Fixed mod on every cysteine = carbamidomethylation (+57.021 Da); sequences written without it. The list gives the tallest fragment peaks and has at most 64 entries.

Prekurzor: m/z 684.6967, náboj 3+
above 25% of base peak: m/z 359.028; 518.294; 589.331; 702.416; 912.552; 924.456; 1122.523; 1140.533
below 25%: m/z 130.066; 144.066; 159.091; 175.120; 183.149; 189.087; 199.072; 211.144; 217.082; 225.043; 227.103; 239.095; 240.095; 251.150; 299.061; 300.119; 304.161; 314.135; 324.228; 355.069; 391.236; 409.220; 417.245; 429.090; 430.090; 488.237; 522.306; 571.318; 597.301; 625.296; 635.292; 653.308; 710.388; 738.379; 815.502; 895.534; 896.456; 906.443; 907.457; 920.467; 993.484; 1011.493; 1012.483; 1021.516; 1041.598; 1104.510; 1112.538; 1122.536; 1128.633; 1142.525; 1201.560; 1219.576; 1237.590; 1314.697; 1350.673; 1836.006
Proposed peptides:
1. DTTGIHLWSEPILATLER	99%
Elemental formula: C92H146N24O29
Theoretical neutral mass: 2051.0688 Da
Share of listed intensity explained: 82%
Bond coverage: 14 of 17
Taxon: Trichoplusia ni
Order taken from the database: D1-T2, T3-I5
Assignments: 175.120 -> y1; 304.161 -> y2; 417.245 -> y3; 518.294 -> y4; 589.331 -> y5; 702.416 -> y6; 815.502 -> y7; 912.552 -> y8; 1041.598 -> y9; 1128.633 -> y10; 1314.697 -> y11; 1836.006 -> y16; 217.082 -> b2; 488.237 -> b5; 625.296 -> b6; 738.379 -> b7; 924.456 -> b8; 1011.493 -> b9; 1140.533 -> b10; 1237.590 -> b11; 1350.673 -> b12; 571.318 -> y5-H2O; 895.534 -> y8-NH3; 199.072 -> b2-H2O; 300.119 -> b3-H2O; 906.443 -> b8-H2O; 993.484 -> b9-H2O; 1122.523 -> b10-H2O; 1219.576 -> b11-H2O; 189.087 -> a2; 597.301 -> a6; 710.388 -> a7; 1112.538 -> a10; 183.149 -> int. PI-CO; 211.144 -> int. PI; 227.103 -> int. EP; 251.150 -> int. IH; 314.135 -> int. SEP; 324.228 -> int. PIL; 409.220 -> int. TGIH; 159.091 -> imm W

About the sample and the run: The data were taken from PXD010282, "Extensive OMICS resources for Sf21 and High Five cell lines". Species listed for the study: Spodoptera frugiperda and Trichoplusia ni. Recorded for this sample: strain: High Five; material: cells; extract: tryptic peptides, high pH reversed-phase prefractionated; method: MaxQuant Andromeda peak list, HCD FTMS. Digestion enzyme: trypsin. Peaks come from MaxQuant's processed lists, in which most multiply charged fragments are given as 1+.